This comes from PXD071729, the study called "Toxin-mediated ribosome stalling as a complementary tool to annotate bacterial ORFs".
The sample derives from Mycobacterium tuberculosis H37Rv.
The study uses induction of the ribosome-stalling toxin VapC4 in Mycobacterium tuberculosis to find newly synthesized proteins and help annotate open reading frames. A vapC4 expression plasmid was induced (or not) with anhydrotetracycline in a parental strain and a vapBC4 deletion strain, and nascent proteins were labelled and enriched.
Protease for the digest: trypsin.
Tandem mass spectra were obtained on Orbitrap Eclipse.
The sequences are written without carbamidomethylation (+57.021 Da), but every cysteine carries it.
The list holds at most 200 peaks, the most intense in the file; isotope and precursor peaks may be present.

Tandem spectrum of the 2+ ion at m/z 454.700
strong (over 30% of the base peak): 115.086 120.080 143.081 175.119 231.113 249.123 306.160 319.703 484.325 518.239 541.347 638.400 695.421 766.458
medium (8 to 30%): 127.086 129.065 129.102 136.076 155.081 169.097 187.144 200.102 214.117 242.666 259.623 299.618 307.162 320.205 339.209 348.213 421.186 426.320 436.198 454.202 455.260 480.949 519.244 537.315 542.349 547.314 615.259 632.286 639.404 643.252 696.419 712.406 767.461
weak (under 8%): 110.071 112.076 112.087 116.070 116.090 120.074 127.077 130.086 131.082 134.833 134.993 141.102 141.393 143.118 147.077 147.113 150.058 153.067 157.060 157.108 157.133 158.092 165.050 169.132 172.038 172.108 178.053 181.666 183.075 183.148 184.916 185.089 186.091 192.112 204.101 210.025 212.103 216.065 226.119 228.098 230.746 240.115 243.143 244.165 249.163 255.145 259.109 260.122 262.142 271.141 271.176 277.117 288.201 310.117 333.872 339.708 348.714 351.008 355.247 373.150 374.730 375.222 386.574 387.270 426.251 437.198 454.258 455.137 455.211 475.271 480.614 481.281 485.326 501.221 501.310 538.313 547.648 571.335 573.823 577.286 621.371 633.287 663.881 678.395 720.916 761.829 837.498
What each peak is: 175.12 y1 | 306.16 y2 | 421.19 y3 | 518.24 y4 | 259.62 y4++ | 632.29 y5 | 277.12 b2 | 157.11 y1-H2O | 158.09 y1-NH3 | 615.26 y5-NH3 | 259.11 b2-H2O | 373.15 b3-H2O | 249.12 a2 | 112.09 imm(R-NH3) | 120.08 imm(F) | 260.12 y4++ isotope | 307.16 y2 isotope | 519.24 y4 isotope | 633.29 y5 isotope
Plausible peptides:
#1 EFNPDMR, probability 99%
Mods: none; Elemental formula: C38H57N11O13S; Theoretical neutral mass: 907.3858 Da; Intensity explained: 22%; Backbone bonds with an ion: 5 of 6; Protein match: S-sulfocysteine synthase (cysK2, Q79FV4); Observed mass: 907.385 Da; Residues whose order the peaks leave open: E1-F2
Probable second peptide in the scan: AAAGPGPLVR (2+), giving 143.08 b2 | 214.12 b3 | 271.14 b4 | 387.27 y3 | 484.33 y4 | 541.35 y5 | 638.40 y6 | 695.42 y7 | 766.46 y8 | 837.50 y9